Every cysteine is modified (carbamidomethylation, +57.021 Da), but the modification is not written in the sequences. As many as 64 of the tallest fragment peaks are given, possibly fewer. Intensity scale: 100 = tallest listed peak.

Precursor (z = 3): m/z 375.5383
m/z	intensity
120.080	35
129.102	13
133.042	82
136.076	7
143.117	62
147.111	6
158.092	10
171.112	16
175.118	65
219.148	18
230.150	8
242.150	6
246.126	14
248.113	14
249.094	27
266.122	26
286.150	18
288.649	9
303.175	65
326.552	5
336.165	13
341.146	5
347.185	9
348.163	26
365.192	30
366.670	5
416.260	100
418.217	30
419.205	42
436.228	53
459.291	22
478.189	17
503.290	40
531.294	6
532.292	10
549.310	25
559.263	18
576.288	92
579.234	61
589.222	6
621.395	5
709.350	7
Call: QHVAICLQR 0.99
PTMs: only the fixed ones
Theoretical neutral mass: 1123.5920 Da
Share of listed intensity explained: 74%
Backbone bonds with an ion: 7 of 8
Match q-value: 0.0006
Assigned peaks: 175.118 y1, 303.175 y2, 416.260 y3, 576.288 y4, 288.649 y4 2+, 266.122 b2, 365.192 b3, 436.228 b4, 549.310 b5, 158.092 y1-NH3, 286.150 y2-NH3, 559.263 y4-NH3, 248.113 b2-H2O, 249.094 b2-NH3, 347.185 b3-H2O, 348.163 b3-NH3, 418.217 b4-H2O, 419.205 b4-NH3, 531.294 b5-H2O, 143.117 VA-CO internal, 171.112 VA internal, 242.150 LQ internal, 133.042 imm. C(cam)

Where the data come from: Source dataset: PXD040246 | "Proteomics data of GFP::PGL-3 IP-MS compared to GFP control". Taxon: Caenorhabditis elegans. Sample details: material: embryos; treatment: heat stress (26 °C); extract: GFP-Trap immunoprecipitation. Proteins were subjected to digestion with trypsin. Instrument and fragmentation method: Orbitrap Exploris 480, HCD.